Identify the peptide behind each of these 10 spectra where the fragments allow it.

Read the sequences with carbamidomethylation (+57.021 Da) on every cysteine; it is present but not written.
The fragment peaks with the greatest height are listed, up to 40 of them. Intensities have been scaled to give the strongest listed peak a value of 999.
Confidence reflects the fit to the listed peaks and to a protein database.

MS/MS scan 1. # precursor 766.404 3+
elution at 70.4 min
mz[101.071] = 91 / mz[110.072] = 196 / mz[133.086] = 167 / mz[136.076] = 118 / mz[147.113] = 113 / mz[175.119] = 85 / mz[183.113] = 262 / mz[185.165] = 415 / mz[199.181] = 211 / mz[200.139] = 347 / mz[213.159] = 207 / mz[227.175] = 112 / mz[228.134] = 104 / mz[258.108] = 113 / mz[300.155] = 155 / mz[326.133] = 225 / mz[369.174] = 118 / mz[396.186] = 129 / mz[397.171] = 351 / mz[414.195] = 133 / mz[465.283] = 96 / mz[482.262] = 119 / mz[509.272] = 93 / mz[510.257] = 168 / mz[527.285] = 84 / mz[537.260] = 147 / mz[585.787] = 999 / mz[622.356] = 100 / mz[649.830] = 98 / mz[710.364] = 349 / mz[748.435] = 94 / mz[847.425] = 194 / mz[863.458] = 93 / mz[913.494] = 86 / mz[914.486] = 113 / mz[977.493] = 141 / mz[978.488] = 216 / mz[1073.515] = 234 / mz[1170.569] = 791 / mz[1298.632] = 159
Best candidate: QVDAIIVSTSLPPEHPFYQR (0.90)
Modified residues: none; Measured neutral mass: 2296.190 Da
Assignments:
101.071  a1
110.072  imm H
136.076  imm Y
175.119  y1
185.165  int IV-CO
199.181  int II-CO
200.139  a2
213.159  int IV
227.175  int II
228.134  b2
300.155  int DAI
326.133  b3-NH3
396.186  b4-H2O
397.171  b4-NH3
414.195  b4
509.272  b5-H2O
510.257  b5-NH3
527.285  b5
537.260  y8^2
585.787  y9^2
622.356  b6-H2O
710.364  y5
847.425  y6
1073.515  y8
1170.569  y9

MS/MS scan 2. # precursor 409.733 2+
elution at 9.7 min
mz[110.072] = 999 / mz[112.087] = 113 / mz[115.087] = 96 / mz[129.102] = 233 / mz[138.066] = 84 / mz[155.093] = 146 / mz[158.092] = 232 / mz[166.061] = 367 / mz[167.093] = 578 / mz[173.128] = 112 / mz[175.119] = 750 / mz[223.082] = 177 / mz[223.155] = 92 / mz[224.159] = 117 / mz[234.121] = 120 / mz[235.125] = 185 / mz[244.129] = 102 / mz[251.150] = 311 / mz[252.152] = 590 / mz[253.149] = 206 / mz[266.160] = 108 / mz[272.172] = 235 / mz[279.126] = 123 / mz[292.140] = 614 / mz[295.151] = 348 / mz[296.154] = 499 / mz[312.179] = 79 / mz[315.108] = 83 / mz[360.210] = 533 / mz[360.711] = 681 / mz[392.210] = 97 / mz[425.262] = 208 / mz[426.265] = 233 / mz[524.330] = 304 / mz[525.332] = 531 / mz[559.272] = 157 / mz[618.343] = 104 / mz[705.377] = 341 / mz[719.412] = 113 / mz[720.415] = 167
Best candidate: LSEDKVK (0.90)
Modified residues: none; Measured neutral mass: 817.451 Da
Assignments:
129.102  y1-H2O
173.128  a2
618.343  y5
705.377  y6

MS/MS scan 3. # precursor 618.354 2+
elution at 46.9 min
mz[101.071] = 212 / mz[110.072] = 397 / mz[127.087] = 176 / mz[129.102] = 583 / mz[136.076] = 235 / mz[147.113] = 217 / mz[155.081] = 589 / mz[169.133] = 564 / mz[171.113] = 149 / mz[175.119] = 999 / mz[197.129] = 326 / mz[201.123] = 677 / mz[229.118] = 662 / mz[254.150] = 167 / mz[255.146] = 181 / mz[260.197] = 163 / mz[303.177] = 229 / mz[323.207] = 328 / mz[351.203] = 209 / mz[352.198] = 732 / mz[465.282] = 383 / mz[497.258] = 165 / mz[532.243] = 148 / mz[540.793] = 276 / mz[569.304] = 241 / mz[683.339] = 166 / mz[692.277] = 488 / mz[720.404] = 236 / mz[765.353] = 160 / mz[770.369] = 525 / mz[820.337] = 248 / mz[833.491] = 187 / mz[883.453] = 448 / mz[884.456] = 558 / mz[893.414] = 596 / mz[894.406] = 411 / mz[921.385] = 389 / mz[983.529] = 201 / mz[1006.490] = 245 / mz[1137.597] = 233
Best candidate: KQTGDLYAVLK (0.60); or none of these (0.40)
Measured neutral mass: 1234.693 Da
Assignments:
101.071  imm Q
129.102  y1-H2O
136.076  imm Y
147.113  y1
260.197  y2

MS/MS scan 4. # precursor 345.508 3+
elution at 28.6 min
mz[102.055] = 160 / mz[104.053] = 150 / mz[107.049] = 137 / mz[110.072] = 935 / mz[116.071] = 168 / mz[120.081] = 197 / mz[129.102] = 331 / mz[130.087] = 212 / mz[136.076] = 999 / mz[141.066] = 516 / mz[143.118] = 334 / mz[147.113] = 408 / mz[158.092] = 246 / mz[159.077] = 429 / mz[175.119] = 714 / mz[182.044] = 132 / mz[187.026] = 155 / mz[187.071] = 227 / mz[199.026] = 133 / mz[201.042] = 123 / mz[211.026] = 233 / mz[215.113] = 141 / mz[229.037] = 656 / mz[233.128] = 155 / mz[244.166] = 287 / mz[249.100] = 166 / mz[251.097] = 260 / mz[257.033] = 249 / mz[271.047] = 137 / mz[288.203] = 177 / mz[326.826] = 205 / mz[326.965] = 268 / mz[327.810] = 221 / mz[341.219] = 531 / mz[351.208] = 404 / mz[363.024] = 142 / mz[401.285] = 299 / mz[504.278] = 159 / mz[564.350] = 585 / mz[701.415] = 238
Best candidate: ADM[Oxidation]HYIIR (0.99)
Modified residues: oxidation on M3; Measured neutral mass: 1033.502 Da
Assignments:
104.053  imm M
110.072  imm H
136.076  imm Y
158.092  y1-NH3
159.077  a2
175.119  y1
187.071  b2
288.203  y2
351.208  y5^2
401.285  y3
564.350  y4
701.415  y5

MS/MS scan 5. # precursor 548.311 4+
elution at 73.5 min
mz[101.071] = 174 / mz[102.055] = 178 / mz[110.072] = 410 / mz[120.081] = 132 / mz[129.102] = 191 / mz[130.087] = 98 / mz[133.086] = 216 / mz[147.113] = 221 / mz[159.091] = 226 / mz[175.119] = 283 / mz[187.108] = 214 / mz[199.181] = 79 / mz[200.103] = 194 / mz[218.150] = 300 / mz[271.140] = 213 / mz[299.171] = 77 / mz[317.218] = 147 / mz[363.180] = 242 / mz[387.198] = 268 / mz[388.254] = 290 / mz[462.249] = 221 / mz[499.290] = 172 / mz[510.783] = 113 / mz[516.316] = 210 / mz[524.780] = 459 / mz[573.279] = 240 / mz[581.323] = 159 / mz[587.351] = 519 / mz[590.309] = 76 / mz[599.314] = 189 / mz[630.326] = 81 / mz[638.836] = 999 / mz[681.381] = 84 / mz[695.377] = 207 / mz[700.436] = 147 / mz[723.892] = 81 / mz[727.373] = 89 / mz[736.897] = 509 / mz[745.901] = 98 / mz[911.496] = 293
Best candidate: ERVVDQLAHIDLTLAQAVAK (0.99)
Modified residues: none; Measured neutral mass: 2189.215 Da
Assignments:
101.071  imm Q
102.055  a1
110.072  imm H
129.102  y1-H2O
130.087  y1-NH3
147.113  y1
200.103  int AQ
218.150  y2
271.140  int AQA
299.171  int QAV
317.218  y3
388.254  y4
499.290  y5-NH3
516.316  y5
524.780  b9^2
581.323  b10^2
587.351  y6
599.314  b5
630.326  b11-NH3^2
638.836  b11^2
695.377  b12^2
700.436  y7
727.373  b6
736.897  b13-H2O^2
745.901  b13^2
911.496  b8

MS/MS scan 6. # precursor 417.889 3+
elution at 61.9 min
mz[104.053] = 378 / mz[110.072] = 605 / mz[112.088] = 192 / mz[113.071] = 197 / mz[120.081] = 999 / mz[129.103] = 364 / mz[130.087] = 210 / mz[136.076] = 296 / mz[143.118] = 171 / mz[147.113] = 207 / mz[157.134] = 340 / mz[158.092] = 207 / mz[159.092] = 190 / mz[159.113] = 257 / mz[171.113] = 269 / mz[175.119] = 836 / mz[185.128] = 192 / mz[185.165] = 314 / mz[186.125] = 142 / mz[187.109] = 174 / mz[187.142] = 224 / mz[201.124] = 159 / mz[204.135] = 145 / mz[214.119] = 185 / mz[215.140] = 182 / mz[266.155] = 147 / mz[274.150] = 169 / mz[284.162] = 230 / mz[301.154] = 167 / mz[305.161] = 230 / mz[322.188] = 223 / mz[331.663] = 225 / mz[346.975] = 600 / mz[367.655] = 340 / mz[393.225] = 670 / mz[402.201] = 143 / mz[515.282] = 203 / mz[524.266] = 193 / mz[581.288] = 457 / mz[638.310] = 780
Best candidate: ITSVNVGGMAFR (0.99)
Modified residues: none; Measured neutral mass: 1250.645 Da
Assignments:
104.053  imm M
112.088  imm R-NH3
120.081  imm F
158.092  y1-NH3
159.113  int SV-CO
175.119  y1
186.125  int VN-CO
187.109  int SV
187.142  a2
214.119  int VN
215.140  b2
284.162  b3-H2O
301.154  int SVN
305.161  y2-NH3
322.188  y2
393.225  y3
402.201  int TSVN
515.282  b5
524.266  y4
581.288  y5
638.310  y6

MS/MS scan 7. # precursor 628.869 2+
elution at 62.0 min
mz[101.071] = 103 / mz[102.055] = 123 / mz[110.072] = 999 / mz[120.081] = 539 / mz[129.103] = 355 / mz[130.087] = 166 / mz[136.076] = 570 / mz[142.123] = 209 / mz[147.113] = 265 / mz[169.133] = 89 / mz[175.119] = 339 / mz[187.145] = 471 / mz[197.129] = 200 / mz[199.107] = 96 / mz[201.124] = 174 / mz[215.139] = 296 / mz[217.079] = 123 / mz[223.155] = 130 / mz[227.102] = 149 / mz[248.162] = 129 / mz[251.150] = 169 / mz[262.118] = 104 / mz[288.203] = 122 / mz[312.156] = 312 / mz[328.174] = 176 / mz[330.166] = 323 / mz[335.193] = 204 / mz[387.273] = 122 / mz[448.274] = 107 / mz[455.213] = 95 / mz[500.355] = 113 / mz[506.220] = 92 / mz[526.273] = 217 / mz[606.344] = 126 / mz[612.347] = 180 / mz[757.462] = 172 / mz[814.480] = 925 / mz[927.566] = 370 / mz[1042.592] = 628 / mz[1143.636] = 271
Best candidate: ITDLGEQIVIR (0.90)
Modified residues: none; Measured neutral mass: 1255.723 Da
Assignments:
101.071  imm Q
102.055  imm E
175.119  y1
187.145  a2
197.129  b2-H2O
215.139  b2
288.203  y2
312.156  b3-H2O
330.166  b3
387.273  y3
500.355  y4
757.462  y6
814.480  y7
927.566  y8
1042.592  y9
1143.636  y10

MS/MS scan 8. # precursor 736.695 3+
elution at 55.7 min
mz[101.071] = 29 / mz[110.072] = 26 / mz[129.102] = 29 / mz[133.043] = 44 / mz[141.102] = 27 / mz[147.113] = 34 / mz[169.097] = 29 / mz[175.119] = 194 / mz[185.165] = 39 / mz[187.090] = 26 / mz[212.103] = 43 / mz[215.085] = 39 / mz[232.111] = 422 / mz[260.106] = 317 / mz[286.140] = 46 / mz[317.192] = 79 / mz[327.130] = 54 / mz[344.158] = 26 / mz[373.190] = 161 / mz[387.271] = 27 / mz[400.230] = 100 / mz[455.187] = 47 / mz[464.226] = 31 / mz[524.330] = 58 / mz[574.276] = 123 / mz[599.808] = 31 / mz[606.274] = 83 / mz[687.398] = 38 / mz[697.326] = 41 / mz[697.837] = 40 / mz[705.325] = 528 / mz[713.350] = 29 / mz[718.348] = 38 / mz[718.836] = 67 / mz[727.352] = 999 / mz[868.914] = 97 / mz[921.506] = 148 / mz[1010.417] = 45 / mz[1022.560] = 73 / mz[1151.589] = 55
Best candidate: CVIVPNDQMETPHYHVLR (0.99)
Modified residues: only the fixed ones; Measured neutral mass: 2207.063 Da
Assignments:
101.071  imm Q
110.072  imm H
133.043  a1
175.119  y1
232.111  a2
260.106  b2
327.130  int PND
373.190  b3
387.271  y3
455.187  int PNDQ
524.330  y4
687.398  y5
868.914  y14^2
921.506  y7
1022.560  y8
1151.589  y9

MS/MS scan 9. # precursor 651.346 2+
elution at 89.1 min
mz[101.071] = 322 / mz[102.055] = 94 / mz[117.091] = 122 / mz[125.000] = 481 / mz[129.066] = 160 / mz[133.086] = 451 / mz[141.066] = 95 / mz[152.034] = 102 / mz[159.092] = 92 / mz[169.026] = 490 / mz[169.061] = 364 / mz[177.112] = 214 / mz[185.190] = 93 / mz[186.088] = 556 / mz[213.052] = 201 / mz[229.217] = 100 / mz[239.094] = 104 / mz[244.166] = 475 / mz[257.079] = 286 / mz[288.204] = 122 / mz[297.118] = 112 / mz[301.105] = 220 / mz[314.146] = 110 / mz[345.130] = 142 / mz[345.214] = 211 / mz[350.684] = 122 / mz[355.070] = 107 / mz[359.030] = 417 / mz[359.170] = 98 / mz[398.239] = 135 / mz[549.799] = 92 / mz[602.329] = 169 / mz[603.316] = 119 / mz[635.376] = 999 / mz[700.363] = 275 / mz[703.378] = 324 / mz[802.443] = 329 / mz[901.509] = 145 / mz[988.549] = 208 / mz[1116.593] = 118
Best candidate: GQQSVVTWATPK (0.99)
Modified residues: none; From protein: Receptor-like cytoplasmic kinase 1 (CARK1, Q9LUT0); Measured neutral mass: 1300.677 Da
Assignments:
101.071  imm Q
159.092  imm W
169.061  b2-NH3
186.088  b2
244.166  y2
297.118  b3-NH3
314.146  b3
345.214  y3
359.170  int TWA
398.239  y4-H2O
549.799  y10-H2O^2
602.329  y5
700.363  b7
703.378  y6
802.443  y7
901.509  y8
988.549  y9
1116.593  y10

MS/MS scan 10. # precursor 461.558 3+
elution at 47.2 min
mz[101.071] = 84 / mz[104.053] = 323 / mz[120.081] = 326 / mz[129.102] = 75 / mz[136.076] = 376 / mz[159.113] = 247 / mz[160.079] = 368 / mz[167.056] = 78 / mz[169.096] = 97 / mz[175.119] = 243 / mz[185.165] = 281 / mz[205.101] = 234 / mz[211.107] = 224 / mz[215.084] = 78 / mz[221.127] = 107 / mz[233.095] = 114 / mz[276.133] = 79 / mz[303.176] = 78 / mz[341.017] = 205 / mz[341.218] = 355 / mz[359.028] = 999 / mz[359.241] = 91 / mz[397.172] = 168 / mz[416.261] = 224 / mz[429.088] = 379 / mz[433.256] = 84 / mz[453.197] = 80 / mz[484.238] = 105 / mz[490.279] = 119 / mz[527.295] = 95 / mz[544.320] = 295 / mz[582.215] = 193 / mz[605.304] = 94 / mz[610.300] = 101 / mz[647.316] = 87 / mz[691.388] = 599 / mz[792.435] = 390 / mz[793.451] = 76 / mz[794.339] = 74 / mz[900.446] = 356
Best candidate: YTRPEMDMAIR (0.99)
Modified residues: none; Measured neutral mass: 1381.652 Da
Assignments:
104.053  imm M
136.076  imm Y
175.119  y1
359.241  y3
490.279  y4
605.304  y5
610.300  y10^2
647.316  b5

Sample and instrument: The digest was prepared with trypsin. Peptides were fragmented with HCD and the spectra were recorded on Q Exactive HF.